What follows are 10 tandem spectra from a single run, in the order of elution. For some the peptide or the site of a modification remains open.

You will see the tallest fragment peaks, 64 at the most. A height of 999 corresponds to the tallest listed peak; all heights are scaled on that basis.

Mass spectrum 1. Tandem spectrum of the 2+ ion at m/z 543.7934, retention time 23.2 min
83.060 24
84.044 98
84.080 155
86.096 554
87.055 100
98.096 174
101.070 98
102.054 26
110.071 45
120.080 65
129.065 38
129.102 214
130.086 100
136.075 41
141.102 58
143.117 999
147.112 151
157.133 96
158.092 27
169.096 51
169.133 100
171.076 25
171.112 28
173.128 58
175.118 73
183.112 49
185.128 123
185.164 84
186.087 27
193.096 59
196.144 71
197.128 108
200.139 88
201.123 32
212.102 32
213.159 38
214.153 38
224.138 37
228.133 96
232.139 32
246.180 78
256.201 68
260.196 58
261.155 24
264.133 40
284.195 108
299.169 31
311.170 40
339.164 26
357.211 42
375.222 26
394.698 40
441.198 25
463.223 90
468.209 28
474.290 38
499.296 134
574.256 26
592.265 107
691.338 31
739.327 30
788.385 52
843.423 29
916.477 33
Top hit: (+57.02)-IGQQEVEVK
How sure: moderate, 70%
Assigned peaks:
84.044,immonium E-H2O
84.080,immonium K-NH3
86.096,immonium L/I
101.070,immonium Q
102.054,immonium E
129.102,y1-H2O
130.086,y1-NH3
143.117,a1
147.112,y1
158.092,internal GQ-CO
171.112,b1
186.087,internal GQ
200.139,a2
228.133,b2
246.180,y2
339.164,b3-NH3
357.211,y3-H2O
375.222,y3
474.290,y4
916.477,y8

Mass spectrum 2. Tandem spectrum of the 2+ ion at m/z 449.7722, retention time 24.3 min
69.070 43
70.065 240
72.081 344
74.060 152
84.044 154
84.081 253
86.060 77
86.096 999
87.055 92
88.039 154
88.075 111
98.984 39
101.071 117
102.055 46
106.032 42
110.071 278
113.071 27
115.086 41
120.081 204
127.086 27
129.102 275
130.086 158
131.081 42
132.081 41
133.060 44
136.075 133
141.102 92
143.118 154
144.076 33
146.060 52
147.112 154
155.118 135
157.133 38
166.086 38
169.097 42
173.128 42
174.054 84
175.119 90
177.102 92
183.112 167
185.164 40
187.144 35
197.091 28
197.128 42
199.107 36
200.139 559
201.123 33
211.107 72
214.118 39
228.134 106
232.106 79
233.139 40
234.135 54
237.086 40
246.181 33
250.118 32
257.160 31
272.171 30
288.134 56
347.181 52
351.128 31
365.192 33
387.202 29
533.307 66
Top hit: unassigned

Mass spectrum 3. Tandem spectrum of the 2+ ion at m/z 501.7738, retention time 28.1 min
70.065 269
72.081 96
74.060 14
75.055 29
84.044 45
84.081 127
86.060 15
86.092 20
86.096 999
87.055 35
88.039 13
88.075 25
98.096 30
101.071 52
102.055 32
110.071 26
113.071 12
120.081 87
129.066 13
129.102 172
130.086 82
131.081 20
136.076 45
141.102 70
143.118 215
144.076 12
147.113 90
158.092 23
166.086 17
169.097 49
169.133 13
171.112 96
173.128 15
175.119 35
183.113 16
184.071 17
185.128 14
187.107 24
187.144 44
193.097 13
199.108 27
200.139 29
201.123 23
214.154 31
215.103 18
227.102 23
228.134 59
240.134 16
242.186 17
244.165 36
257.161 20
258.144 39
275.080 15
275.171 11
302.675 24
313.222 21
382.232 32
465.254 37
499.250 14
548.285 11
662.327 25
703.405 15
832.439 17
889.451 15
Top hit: IGGINC(+57.02)LQK
How sure: very strong, 99%
Chemical formula: C42H75N13O13S
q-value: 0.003
Residues the ladder does not order: C6-L7
Assigned peaks:
84.044,immonium Q-NH3
84.081,immonium K-NH3
86.096,immonium L/I
87.055,immonium N
101.071,immonium Q
129.102,y1-H2O
130.086,y1-NH3
143.118,a2
147.113,y1
171.112,b2
200.139,a3
228.134,b3
257.161,y2-H2O
258.144,y2-NH3
275.080,internal NC(+57.02)
275.171,y2
548.285,y4
662.327,y5
832.439,y7
889.451,y8

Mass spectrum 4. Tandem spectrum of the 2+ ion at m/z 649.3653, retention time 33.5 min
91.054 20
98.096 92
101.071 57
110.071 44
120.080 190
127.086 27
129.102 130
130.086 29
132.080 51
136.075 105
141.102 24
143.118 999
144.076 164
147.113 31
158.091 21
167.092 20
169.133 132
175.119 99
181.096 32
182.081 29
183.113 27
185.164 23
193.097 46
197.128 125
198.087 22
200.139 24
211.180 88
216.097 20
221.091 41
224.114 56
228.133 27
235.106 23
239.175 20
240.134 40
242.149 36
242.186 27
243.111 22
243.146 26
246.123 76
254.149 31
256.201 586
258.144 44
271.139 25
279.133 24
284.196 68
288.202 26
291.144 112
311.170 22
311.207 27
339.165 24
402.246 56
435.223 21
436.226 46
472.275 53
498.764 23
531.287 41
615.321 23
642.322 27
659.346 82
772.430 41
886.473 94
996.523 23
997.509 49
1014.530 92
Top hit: (+57.02)-LLQNIQENIR
How sure: moderate, 70%
Assigned peaks:
101.071,immonium Q
143.118,a1
158.091,y1-NH3
175.119,y1
200.139,internal NI-CO
228.133,internal NI
242.149,internal LQ
243.111,internal QN
256.201,a2
284.196,b2
288.202,y2
402.246,y3
435.223,y7-NH3 2+
498.764,y8-H2O 2+
531.287,y4
642.322,y5-NH3
659.346,y5
772.430,y6
886.473,y7
996.523,y8-H2O
997.509,y8-NH3
1014.530,y8

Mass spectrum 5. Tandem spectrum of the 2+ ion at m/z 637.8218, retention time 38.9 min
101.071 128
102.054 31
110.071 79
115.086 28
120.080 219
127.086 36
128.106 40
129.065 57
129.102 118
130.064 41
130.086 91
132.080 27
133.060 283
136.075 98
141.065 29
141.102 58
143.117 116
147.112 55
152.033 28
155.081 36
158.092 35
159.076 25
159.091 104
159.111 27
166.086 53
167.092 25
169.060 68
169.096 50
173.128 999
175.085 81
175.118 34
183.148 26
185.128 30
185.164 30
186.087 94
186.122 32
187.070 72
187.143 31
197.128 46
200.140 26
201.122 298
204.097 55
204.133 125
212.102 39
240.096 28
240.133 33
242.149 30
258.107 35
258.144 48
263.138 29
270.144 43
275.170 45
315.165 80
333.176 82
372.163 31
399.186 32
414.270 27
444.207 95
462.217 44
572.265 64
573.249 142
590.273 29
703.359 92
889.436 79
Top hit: SLGQWLQEE(+57.02)K
How sure: moderate, 75%
Assigned peaks:
101.071,immonium Q
102.054,immonium E
129.102,y1-H2O
130.086,y1-NH3
147.112,y1
158.092,internal GQ-CO
159.091,immonium W
173.128,a2
186.087,internal GQ
201.122,b2
240.096,internal QE-H2O
240.133,b3-H2O
242.149,internal LQ
258.107,internal QE
258.144,b3
315.165,y2-H2O
333.176,y2
372.163,internal GQW
444.207,y3-H2O
462.217,y3
572.265,y4-H2O
573.249,y4-NH3
590.273,y4
703.359,y5
889.436,y6

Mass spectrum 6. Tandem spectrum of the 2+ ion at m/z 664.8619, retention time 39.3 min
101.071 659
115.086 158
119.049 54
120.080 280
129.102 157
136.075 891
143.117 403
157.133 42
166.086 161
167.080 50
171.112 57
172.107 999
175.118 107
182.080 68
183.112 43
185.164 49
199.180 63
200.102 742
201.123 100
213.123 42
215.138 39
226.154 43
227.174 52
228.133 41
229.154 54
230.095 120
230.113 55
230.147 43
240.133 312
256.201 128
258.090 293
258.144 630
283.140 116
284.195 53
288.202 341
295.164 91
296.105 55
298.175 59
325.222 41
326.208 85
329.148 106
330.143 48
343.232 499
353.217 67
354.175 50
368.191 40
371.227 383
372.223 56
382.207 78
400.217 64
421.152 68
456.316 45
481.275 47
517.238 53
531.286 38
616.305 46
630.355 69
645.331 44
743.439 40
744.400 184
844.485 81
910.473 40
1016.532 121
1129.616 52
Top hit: (+57.02)-AAIGDTLVQDIR
How sure: moderate, 70%
Assigned peaks:
101.071,a1
172.107,a2
175.118,y1
200.102,b2
288.202,y2
372.223,y6 2+
531.286,y4
630.355,y5
743.439,y6
844.485,y7
1016.532,y9
1129.616,y10

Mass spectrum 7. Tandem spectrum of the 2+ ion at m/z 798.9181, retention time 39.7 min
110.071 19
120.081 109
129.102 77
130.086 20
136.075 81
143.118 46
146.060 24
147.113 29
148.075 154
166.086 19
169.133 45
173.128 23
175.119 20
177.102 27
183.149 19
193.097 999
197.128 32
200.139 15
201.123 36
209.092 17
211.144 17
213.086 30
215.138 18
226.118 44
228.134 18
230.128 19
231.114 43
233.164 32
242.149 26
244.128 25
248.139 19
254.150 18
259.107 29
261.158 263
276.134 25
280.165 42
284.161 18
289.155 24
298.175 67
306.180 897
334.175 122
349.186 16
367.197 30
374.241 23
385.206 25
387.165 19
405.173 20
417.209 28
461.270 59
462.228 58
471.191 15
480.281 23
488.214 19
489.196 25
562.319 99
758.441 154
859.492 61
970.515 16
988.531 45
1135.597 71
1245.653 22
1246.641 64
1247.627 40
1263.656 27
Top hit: (+57.02)-YIQFETPVTSINK
How sure: moderate, 70%
Assigned peaks:
120.081,immonium F
129.102,y1-H2O
130.086,y1-NH3
136.075,immonium Y
147.113,y1
169.133,internal PV-CO
173.128,internal VT-CO
193.097,a1
197.128,internal PV
200.139,internal IN-CO
201.123,internal VT
228.134,internal IN
242.149,internal IQ
244.128,y2-NH3
248.139,internal QF-CO
261.158,y2
276.134,internal QF
280.165,internal TPV-H2O
298.175,internal TPV
306.180,a2
334.175,b2
374.241,y3
385.206,internal PVTS
387.165,internal QFE-H2O
405.173,internal QFE
461.270,y4
462.228,b3
562.319,y5
758.441,y7
859.492,y8
970.515,y9-H2O
988.531,y9
1135.597,y10
1245.653,y11-H2O
1246.641,y11-NH3
1263.656,y11

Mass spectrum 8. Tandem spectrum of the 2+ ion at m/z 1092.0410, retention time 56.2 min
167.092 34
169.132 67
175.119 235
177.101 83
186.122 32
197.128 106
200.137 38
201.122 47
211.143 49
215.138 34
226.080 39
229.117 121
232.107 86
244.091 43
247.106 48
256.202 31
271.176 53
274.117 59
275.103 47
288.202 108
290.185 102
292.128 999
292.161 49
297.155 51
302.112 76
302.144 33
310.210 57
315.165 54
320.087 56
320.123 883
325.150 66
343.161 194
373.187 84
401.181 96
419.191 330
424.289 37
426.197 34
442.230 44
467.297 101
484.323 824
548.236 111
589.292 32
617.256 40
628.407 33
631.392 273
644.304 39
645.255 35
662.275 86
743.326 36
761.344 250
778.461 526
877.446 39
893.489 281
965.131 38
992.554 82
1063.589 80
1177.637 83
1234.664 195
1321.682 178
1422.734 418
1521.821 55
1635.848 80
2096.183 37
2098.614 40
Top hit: (+57.02)-DFVENVTSGNAVDFFPVLR
How sure: weak, 60%
Other possibilities: D(+57.02)FVENVTSGNAVDFFPVLR, very weak, 5%
The fragments leave the site open.
Assigned peaks (top candidate):
169.132,internal PV-CO
175.119,y1
197.128,internal PV
201.122,internal VT
226.080,internal EN-H2O
229.117,internal VE
244.091,internal EN
271.176,y2-NH3
288.202,y2
292.128,a2
297.155,internal NVT-H2O
302.112,b2-H2O
310.210,internal PVL
315.165,internal NVT
320.123,b2
325.150,internal VEN-H2O
343.161,internal VEN
401.181,b3-H2O
419.191,b3
442.230,internal VENV
467.297,y4-NH3
484.323,y4
548.236,b4
631.392,y5
645.255,b5-NH3
662.275,b5
743.326,b6-H2O
761.344,b6
778.461,y6
893.489,y7
992.554,y8
1063.589,y9
1177.637,y10
1234.664,y11
1321.682,y12
1422.734,y13
1635.848,y15

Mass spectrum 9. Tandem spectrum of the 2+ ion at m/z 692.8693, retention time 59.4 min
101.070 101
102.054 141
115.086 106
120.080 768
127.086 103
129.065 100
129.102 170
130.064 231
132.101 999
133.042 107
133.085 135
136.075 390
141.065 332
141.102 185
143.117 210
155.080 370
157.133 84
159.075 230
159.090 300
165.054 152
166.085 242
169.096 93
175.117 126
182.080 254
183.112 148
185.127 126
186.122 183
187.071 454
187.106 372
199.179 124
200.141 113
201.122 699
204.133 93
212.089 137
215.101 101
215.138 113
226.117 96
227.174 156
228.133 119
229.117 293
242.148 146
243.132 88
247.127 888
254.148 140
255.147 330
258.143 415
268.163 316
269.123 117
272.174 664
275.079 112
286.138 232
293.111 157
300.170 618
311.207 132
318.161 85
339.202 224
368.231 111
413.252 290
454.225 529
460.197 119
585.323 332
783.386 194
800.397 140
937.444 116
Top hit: WLLLC(+57.02)NPGLADL
How sure: very strong, 99%
Chemical formula: C64H101N15O17S
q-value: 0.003
Residues the ladder does not order: W1-L2, L4-N6, P7-L9
Assigned peaks:
132.101,y1
133.042,immonium C(cam)
159.090,immonium W
229.117,y2-H2O
242.148,internal GLA
247.127,y2
268.163,internal PGL
269.123,internal NPG
272.174,a2
300.170,b2
318.161,y3
339.202,internal PGLA
413.252,b3
454.225,internal PGLAD
585.323,y6
783.386,b6-NH3
800.397,b6
937.444,b8-NH3

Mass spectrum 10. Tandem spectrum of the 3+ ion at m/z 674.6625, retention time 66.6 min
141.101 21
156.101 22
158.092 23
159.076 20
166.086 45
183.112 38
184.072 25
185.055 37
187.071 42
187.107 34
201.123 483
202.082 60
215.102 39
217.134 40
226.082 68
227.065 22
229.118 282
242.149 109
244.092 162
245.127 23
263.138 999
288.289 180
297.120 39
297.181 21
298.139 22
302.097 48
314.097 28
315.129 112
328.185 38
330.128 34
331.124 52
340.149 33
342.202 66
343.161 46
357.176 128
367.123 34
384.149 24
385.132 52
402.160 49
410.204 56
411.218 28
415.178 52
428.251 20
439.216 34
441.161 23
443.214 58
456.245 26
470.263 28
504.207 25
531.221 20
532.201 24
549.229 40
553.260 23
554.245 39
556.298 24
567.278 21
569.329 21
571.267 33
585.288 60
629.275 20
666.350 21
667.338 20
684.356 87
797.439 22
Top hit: DILQDVLDADLSNEAFPF
How sure: very strong, 99%
Chemical formula: C91H136N20O32
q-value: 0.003
Residues the ladder does not order: D1-I2, D8-A15
Assigned peaks:
159.076,internal DA-CO
166.086,y1
184.072,internal SN-H2O
187.071,internal DA
187.107,internal DV-CO
201.123,a2
202.082,internal SN
215.102,internal DV
229.118,b2
242.149,internal LQ
244.092,internal QD
245.127,y2-H2O
263.138,y2
297.120,internal NEA-H2O
302.097,internal DAD
315.129,internal NEA
328.185,internal DVL
331.124,internal SNE
342.202,b3
343.161,internal QDV
357.176,internal LQD
402.160,internal SNEA
410.204,y3
415.178,internal LDAD
443.214,internal DVLD
456.245,internal LQDV
470.263,b4
567.278,b5-H2O
585.288,b5
666.350,b6-H2O
684.356,b6
797.439,b7

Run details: Runs compare knockout and wild-type samples across two acquisition batches. The later batch pairs liver and lung samples from individual knockout and wild-type animals; the earlier batch splits samples into H and L groups. Peptides were generated by digestion with trypsin. Fragmentation used: HCD.